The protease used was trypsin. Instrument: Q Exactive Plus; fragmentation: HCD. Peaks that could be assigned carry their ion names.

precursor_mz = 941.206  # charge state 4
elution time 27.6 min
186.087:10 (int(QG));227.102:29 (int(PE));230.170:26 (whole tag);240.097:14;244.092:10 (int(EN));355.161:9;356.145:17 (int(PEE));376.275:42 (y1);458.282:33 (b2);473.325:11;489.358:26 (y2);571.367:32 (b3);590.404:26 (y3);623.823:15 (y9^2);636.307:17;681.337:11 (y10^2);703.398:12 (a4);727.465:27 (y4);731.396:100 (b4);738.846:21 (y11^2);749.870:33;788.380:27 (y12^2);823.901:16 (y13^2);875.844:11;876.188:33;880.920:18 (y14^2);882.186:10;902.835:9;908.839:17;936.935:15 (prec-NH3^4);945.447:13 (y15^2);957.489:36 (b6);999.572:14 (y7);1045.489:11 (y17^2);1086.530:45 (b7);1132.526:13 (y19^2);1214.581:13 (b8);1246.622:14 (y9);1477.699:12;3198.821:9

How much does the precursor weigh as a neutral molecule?
Multiplying (m/z − 1.00728) by 4 gives a neutral mass of 3760.795 Da.

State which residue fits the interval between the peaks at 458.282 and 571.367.
The residue mass of leucine or isoleucine (L/I) is 113.084, which matches the gap of 113.085.

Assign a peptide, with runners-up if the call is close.
[+229.1629]-IDIC[+57.0215]PEEQGNLSSSLENAVDDC[+57.0215]SGSQHTLK[+229.1629]
How sure: confident
Not ruled out: none in contention

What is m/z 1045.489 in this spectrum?
Peak at m/z 1045.489, assigned y17^2: the last 17 residues (SLENAVDDCSGSQHTLK), charge 2+.

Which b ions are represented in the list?
b2, b3, b4, b6, b7 and b8.

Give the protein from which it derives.
Nuclear factor of activated T cells 3 (NFATC3, A0A1D5P8S9), residues 353 to 382.